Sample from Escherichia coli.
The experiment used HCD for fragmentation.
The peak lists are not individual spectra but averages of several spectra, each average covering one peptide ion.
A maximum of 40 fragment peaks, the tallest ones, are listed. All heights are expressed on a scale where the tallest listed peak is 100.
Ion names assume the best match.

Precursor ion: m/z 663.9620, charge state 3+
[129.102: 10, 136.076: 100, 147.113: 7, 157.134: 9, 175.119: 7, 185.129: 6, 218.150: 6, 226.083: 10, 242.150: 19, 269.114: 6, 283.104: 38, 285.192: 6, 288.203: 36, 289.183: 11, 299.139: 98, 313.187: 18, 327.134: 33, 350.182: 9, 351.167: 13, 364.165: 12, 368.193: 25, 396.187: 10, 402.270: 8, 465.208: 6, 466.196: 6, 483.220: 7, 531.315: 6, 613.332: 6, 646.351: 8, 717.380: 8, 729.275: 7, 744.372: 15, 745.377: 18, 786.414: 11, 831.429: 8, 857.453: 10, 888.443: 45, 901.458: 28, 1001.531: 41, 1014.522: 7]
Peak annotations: 147.11 [y1], 364.17 [y3], 613.33 [b6], 744.37 [b7], 857.45 [b8], 129.10 [y1-18], 136.08 [imm Y]
Sequence: KQAVDAMLMTGDSYDC[Carbamidomethyl]GK - probable, 90%
Mods: carbamidomethylation on C16
Calculated mass: 1988.8642 Da
Stretches of unproven order: K1-A6, M9-D15, C16-G17